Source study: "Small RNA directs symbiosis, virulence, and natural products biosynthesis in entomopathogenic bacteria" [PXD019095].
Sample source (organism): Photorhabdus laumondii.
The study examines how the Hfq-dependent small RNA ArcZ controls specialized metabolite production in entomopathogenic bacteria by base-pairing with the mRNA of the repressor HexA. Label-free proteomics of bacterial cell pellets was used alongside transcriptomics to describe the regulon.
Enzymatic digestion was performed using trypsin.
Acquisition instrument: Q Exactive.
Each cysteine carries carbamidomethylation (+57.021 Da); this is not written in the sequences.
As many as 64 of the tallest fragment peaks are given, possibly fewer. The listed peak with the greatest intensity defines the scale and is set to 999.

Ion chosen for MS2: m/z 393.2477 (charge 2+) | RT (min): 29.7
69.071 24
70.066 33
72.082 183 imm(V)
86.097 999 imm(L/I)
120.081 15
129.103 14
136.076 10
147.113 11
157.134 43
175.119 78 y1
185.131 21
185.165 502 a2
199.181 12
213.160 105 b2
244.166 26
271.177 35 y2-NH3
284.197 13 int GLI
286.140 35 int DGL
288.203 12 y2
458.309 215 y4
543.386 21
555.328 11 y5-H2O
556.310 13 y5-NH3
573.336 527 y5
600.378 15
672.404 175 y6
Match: IVDGLIR
Conf.: near certain, 99%
Close rivals: none in contention
PTMs: none
Formula: C35H64N10O10
Error: +0.2 ppm
Share of listed intensity explained: 92%
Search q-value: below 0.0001
Source protein: Uroporphyrinogen decarboxylase (hemE, Q7N960)
Species: Photorhabdus laumondii
Measured neutral mass: 784.481 Da
Stretches of unproven order: G4-L5